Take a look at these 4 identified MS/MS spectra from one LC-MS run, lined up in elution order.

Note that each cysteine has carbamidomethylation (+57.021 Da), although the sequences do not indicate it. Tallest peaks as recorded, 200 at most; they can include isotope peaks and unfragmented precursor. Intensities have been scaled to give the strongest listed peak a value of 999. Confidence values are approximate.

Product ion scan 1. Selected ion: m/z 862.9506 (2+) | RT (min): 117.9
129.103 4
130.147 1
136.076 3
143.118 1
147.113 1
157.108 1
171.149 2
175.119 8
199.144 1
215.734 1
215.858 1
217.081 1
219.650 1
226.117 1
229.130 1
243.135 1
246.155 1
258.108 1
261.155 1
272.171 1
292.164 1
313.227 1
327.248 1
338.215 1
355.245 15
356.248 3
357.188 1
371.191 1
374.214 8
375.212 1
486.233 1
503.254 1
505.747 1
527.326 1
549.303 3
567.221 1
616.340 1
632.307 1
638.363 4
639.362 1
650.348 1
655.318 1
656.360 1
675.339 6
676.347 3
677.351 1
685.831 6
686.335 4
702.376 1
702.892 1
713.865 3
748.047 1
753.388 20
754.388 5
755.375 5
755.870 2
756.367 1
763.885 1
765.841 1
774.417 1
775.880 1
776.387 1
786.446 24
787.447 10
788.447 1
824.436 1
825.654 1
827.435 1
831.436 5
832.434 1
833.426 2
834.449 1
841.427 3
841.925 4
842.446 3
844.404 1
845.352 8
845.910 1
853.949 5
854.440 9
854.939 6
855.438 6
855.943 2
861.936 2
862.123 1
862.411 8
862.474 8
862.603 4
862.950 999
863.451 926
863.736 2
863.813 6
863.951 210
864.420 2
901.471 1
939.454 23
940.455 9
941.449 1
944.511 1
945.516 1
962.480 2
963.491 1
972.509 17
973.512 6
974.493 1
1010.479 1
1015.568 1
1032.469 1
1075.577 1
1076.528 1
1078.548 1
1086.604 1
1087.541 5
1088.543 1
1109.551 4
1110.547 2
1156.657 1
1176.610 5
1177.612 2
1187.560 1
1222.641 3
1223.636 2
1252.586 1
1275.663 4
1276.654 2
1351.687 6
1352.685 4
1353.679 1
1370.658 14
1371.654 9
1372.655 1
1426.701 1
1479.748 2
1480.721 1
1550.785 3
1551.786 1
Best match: VVRPGEDADAVLEQAR, probability 0.99
Peaks accounted for: 157.108 -> y1-H2O, 171.149 -> a2, 175.119 -> y1, 199.144 -> b2, 229.130 -> y2-NH3, 243.135 -> internal LE, 246.155 -> y2, 258.108 -> internal EQ, 327.248 -> a3, 338.215 -> b3-NH3, 355.245 -> b3, 356.248 -> b3 iso1, 357.188 -> y3-NH3, 371.191 -> internal LEQ, 374.214 -> y3, 486.233 -> y4-NH3, 503.254 -> y4, 505.747 -> b10++, 616.340 -> y5, 638.363 -> b6, 639.362 -> b6 iso1, 685.831 -> y13++, 686.335 -> y13++ iso1, 753.388 -> b7, 754.388 -> b7 iso1, 755.375 -> y14-NH3++, 755.870 -> y14-NH3++ iso1, 756.367 -> y14-NH3++ iso2, 763.885 -> y14++, 786.446 -> y7, 787.447 -> y7 iso1, 788.447 -> y7 iso2, 824.436 -> b8, 853.949 -> prec-H2O++, 854.440 -> prec-NH3++, 854.939 -> prec-NH3++ iso1, 855.438 -> prec-NH3++ iso2, 855.943 -> prec-NH3++ iso3, 862.950 -> prec++, 863.451 -> prec++ iso1, 863.951 -> prec++ iso2, 901.471 -> y8, 939.454 -> b9, 940.455 -> b9 iso1, 972.509 -> y9, 973.512 -> y9 iso1, 1010.479 -> b10, 1087.541 -> y10, 1088.543 -> y10 iso1, 1109.551 -> b11, 1110.547 -> b11 iso1, 1222.641 -> b12, 1223.636 -> b12 iso1, 1351.687 -> b13, 1352.685 -> b13 iso1, 1353.679 -> b13 iso2, 1370.658 -> y13, 1371.654 -> y13 iso1, 1372.655 -> y13 iso2, 1479.748 -> b14, 1550.785 -> b15, 1551.786 -> b15 iso1

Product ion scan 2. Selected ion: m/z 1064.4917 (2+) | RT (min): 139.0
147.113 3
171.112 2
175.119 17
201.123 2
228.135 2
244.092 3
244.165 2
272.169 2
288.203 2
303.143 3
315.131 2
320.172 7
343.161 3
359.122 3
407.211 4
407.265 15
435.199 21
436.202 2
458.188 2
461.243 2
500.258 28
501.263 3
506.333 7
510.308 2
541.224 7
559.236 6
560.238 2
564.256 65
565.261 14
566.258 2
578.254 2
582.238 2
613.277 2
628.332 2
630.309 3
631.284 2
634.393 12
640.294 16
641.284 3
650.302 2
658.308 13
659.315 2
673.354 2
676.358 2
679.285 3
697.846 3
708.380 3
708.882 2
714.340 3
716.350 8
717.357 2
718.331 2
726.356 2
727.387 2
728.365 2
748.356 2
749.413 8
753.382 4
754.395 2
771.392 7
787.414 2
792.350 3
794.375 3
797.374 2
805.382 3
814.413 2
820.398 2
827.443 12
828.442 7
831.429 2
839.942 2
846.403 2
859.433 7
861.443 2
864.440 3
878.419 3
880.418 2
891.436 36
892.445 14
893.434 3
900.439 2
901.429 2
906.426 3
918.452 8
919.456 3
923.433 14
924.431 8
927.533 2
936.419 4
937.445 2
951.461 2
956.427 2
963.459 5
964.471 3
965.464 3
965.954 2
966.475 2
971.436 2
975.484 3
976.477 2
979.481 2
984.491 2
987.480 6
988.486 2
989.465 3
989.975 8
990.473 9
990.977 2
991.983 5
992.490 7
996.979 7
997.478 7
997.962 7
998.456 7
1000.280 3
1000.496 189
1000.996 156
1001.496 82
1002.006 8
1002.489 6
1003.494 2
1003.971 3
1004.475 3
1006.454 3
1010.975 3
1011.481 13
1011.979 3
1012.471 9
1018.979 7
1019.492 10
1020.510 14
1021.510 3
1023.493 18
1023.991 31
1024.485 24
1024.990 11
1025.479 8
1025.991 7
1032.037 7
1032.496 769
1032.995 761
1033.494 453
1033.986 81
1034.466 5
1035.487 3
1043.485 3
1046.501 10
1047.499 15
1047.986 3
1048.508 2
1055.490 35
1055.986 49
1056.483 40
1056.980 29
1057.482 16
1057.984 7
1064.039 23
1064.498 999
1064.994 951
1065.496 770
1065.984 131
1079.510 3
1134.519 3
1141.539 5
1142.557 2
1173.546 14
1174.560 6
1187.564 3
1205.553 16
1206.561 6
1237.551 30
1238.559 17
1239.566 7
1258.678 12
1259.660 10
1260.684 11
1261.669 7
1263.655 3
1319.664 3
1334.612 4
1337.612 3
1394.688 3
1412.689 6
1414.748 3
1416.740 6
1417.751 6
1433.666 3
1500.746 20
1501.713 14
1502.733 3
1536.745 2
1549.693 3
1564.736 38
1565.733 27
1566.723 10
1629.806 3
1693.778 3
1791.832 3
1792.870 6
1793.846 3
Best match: YRDM[Oxidation]LVEAGADVLDNQM[Oxidation]R, probability 0.90
Peaks accounted for: 175.119 -> y1, 303.143 -> b2-NH3, 320.172 -> b2, 435.199 -> b3, 436.202 -> b3 iso1, 500.258 -> y4-CH4SO, 501.263 -> y4-CH4SO iso1, 564.256 -> y4, 565.261 -> y4 iso1, 582.238 -> b4, 679.285 -> y5, 716.350 -> b13-H2O++, 728.365 -> y6-CH4SO, 827.443 -> y7-CH4SO, 828.442 -> y7-CH4SO iso1, 859.433 -> b7-CH4SO, 891.436 -> y7, 892.445 -> y7 iso1, 923.433 -> b7, 924.431 -> b7 iso1, 1006.454 -> y8, 1032.496 -> prec-CH4SO++, 1032.995 -> prec-CH4SO++ iso1, 1033.494 -> prec-CH4SO++ iso2, 1034.466 -> b9-NH3, 1055.490 -> prec-H2O++, 1055.986 -> prec-H2O++ iso1, 1056.483 -> prec-H2O++ iso2, 1056.980 -> prec-H2O++ iso3, 1064.498 -> prec++, 1064.994 -> prec++ iso1, 1065.496 -> prec++ iso2, 1134.519 -> y10, 1205.553 -> y11, 1206.561 -> y11 iso1, 1237.551 -> b11, 1238.559 -> b11 iso1, 1239.566 -> b11 iso2, 1334.612 -> y12, 1433.666 -> y13, 1536.745 -> a14, 1564.736 -> b14, 1565.733 -> b14 iso1, 1693.778 -> y15

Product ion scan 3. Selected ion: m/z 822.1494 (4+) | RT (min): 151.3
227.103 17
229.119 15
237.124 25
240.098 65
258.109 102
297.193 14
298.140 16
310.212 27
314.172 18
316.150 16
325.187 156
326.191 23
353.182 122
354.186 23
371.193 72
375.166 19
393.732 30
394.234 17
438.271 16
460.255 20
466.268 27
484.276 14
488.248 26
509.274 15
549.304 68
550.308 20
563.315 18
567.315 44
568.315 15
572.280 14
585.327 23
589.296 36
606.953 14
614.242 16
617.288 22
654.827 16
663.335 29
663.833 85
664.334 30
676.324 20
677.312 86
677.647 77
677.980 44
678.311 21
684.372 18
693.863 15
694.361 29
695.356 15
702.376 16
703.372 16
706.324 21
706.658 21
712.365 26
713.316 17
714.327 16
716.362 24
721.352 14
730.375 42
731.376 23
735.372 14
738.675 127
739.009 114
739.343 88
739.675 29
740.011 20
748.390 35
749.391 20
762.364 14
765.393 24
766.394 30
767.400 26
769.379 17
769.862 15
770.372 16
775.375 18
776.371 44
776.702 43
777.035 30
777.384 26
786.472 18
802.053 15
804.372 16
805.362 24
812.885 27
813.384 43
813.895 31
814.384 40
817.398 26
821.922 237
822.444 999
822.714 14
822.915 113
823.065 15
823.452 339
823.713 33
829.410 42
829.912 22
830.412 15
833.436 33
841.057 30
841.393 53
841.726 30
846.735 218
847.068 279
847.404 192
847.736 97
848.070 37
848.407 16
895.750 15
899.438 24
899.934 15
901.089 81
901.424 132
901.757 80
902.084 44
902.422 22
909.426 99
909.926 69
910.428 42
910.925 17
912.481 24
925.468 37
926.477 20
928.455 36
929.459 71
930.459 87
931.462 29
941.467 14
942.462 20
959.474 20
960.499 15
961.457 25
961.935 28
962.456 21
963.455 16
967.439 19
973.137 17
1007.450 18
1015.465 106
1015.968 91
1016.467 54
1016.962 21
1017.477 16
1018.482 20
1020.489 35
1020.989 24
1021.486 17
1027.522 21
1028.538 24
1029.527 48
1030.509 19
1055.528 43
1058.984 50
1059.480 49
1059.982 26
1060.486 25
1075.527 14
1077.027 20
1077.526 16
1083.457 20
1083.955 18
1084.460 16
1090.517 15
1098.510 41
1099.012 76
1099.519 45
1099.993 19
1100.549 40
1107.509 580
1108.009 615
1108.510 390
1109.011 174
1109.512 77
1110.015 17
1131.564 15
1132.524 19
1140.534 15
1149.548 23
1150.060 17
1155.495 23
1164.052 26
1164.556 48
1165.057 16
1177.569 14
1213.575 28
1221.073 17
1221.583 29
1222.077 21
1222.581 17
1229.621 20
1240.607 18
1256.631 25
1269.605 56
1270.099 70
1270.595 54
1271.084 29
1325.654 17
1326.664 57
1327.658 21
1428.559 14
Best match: EQLLTYPNLPSPDCPEGKDETDNVELRR, probability 0.99
Peaks accounted for: 227.103 -> internal PE, 229.119 -> internal VE, 240.098 -> b2-H2O, 258.109 -> b2, 325.187 -> internal PNL, 326.191 -> internal PNL iso1, 353.182 -> b3-H2O, 354.186 -> b3-H2O iso1, 371.193 -> b3, 375.166 -> internal YPN, 393.732 -> y6++, 394.234 -> y6++ iso1, 466.268 -> b4-H2O, 484.276 -> b4, 488.248 -> internal YPNL, 509.274 -> internal PNLPS, 567.315 -> b5-H2O, 568.315 -> b5-H2O iso1, 585.327 -> b5, 677.312 -> y17+++, 677.647 -> y17+++ iso1, 677.980 -> y17+++ iso2, 678.311 -> y17+++ iso3, 706.324 -> y18+++, 706.658 -> y18+++ iso1, 716.362 -> y12++, 730.375 -> b6-H2O, 731.376 -> b6-H2O iso1, 738.675 -> y19+++, 739.009 -> y19+++ iso1, 739.343 -> y19+++ iso2, 739.675 -> y19+++ iso3, 748.390 -> b6, 749.391 -> b6 iso1, 776.371 -> y20+++, 776.702 -> y20+++ iso1, 777.035 -> y20+++ iso2, 829.410 -> y14++, 829.912 -> y14++ iso1, 830.412 -> y14++ iso2, 846.735 -> y22+++, 847.068 -> y22+++ iso1, 847.404 -> y22+++ iso2, 847.736 -> y22+++ iso3, 901.089 -> y23+++, 901.424 -> y23+++ iso1, 901.757 -> y23+++ iso2, 902.084 -> y23+++ iso3, 909.426 -> y15++, 909.926 -> y15++ iso1, 910.428 -> y15++ iso2, 910.925 -> y15++ iso3, 941.467 -> b8-H2O, 942.462 -> b8-NH3, 959.474 -> b8, 1015.465 -> y17++, 1015.968 -> y17++ iso1, 1016.467 -> y17++ iso2, 1016.962 -> y17++ iso3, 1020.489 -> b18++, 1020.989 -> b18++ iso1, 1021.486 -> b18++ iso2, 1058.984 -> y18++, 1059.480 -> y18++ iso1, 1059.982 -> y18++ iso2, 1060.486 -> y18++ iso3, 1098.510 -> y19-H2O++, 1099.012 -> y19-H2O++ iso1, 1099.519 -> y19-H2O++ iso2, 1107.509 -> y19++, 1108.009 -> y19++ iso1, 1108.510 -> y19++ iso2, 1109.011 -> y19++ iso3, 1164.052 -> y20++, 1164.556 -> y20++ iso1, 1165.057 -> y20++ iso2, 1221.073 -> y21++, 1221.583 -> y21++ iso1, 1222.077 -> y21++ iso2, 1222.581 -> y21++ iso3, 1269.605 -> y22++, 1270.099 -> y22++ iso1, 1270.595 -> y22++ iso2
Probable co-eluting peptide: DSNPEAVYAMSSTLR (2+), giving 563.315 -> y5, 614.242 -> b6, 765.393 -> y7, 928.455 -> y8, 1027.522 -> y9

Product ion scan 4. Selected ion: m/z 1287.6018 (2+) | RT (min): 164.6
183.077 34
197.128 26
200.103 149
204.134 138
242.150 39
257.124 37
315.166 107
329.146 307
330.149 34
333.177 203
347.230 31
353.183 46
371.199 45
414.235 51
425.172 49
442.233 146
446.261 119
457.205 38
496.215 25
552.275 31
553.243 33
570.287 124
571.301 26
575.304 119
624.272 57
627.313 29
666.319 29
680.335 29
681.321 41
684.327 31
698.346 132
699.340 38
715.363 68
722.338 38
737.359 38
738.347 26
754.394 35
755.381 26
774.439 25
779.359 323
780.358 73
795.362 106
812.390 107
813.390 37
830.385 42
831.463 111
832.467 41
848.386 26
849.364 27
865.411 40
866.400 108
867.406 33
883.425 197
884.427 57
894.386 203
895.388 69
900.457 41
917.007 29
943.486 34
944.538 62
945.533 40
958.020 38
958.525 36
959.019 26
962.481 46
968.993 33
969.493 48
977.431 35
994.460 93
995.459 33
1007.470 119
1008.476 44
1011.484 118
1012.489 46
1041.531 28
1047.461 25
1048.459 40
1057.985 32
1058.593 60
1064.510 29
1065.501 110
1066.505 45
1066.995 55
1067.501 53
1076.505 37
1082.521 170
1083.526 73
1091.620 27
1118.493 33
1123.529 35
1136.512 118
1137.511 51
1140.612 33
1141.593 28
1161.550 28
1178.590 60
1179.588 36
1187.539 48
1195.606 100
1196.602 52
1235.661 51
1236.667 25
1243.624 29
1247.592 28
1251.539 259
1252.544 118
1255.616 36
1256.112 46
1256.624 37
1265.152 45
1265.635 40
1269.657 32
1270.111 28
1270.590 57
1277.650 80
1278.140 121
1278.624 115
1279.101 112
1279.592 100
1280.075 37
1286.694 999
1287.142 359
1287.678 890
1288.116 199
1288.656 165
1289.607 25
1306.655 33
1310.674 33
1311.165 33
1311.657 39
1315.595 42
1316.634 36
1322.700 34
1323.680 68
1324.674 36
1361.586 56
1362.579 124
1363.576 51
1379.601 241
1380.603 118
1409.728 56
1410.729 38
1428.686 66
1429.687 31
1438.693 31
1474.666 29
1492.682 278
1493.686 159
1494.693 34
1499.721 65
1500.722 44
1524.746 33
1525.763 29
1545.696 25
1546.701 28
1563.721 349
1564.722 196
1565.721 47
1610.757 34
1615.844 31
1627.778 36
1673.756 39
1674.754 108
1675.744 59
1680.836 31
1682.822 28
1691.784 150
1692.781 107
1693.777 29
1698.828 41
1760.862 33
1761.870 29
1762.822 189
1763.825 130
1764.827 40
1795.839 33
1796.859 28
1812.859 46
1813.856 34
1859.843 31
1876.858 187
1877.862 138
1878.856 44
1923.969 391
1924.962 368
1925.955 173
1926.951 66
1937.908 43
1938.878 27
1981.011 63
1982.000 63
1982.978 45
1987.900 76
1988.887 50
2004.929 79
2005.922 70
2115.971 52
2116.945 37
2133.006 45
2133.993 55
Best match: AQEIQQNAQALQDELDGM[Oxidation]EIEGK, probability 0.99
Peaks accounted for: 183.077 -> b2-NH3, 200.103 -> b2, 204.134 -> y2, 242.150 -> internal IQ, 257.124 -> internal QQ, 315.166 -> y3-H2O, 329.146 -> b3, 330.149 -> b3 iso1, 333.177 -> y3, 414.235 -> a4, 442.233 -> b4, 446.261 -> y4, 552.275 -> b5-H2O, 570.287 -> b5, 575.304 -> y5, 680.335 -> b6-H2O, 681.321 -> b6-NH3, 698.346 -> b6, 715.363 -> y7-CH4SO, 722.338 -> y6, 779.359 -> y7, 780.358 -> y7 iso1, 795.362 -> b7-NH3, 812.390 -> b7, 813.390 -> b7 iso1, 830.385 -> y8-CH4SO, 865.411 -> b8-H2O, 866.400 -> b8-NH3, 867.406 -> b8-NH3 iso1, 883.425 -> b8, 884.427 -> b8 iso1, 894.386 -> y8, 895.388 -> y8 iso1, 994.460 -> b9-NH3, 995.459 -> b9-NH3 iso1, 1007.470 -> y9, 1008.476 -> y9 iso1, 1011.484 -> b9, 1012.489 -> b9 iso1, 1057.985 -> y19-H2O++, 1064.510 -> b10-H2O, 1065.501 -> b10-NH3, 1066.505 -> b10-NH3 iso1, 1067.501 -> b10-NH3 iso2, 1082.521 -> b10, 1083.526 -> b10 iso1, 1118.493 -> y10-H2O, 1123.529 -> y20++, 1136.512 -> y10, 1137.511 -> y10 iso1, 1178.590 -> b11-NH3, 1179.588 -> b11-NH3 iso1, 1187.539 -> y11-CH4SO, 1195.606 -> b11, 1196.602 -> b11 iso1, 1251.539 -> y11, 1252.544 -> y11 iso1, 1315.595 -> y12-CH4SO, 1361.586 -> y12-H2O, 1362.579 -> y12-NH3, 1363.576 -> y12-NH3 iso1, 1379.601 -> y12, 1380.603 -> y12 iso1, 1428.686 -> y13-CH4SO, 1429.687 -> y13-CH4SO iso1, 1438.693 -> b13, 1474.666 -> y13-H2O, 1492.682 -> y13, 1493.686 -> y13 iso1, 1494.693 -> y13 iso2, 1499.721 -> y14-CH4SO, 1500.722 -> y14-CH4SO iso1, 1545.696 -> y14-H2O, 1546.701 -> y14-NH3, 1563.721 -> y14, 1564.722 -> y14 iso1, 1565.721 -> y14 iso2, 1627.778 -> y15-CH4SO, 1673.756 -> y15-H2O, 1674.754 -> y15-NH3, 1675.744 -> y15-NH3 iso1, 1691.784 -> y15, 1692.781 -> y15 iso1, 1693.777 -> y15 iso2, 1698.828 -> y16-CH4SO, 1762.822 -> y16, 1763.825 -> y16 iso1, 1764.827 -> y16 iso2, 1795.839 -> b16, 1812.859 -> y17-CH4SO, 1813.856 -> y17-CH4SO iso1, 1859.843 -> y17-NH3, 1876.858 -> y17, 1877.862 -> y17 iso1, 1878.856 -> y17 iso2, 1987.900 -> y18-NH3, 1988.887 -> y18-NH3 iso1, 2004.929 -> y18, 2005.922 -> y18 iso1

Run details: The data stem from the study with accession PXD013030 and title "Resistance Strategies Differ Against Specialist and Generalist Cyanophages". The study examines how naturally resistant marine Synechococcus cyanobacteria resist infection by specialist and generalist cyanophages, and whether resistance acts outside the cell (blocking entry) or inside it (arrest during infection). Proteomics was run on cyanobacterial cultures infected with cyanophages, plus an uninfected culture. Recorded for this sample: organism: Synechococcus; treatment: cyanophage infection. Peptides were produced with trypsin as the protease. Precursors were fragmented using HCD; instrument: Q Exactive.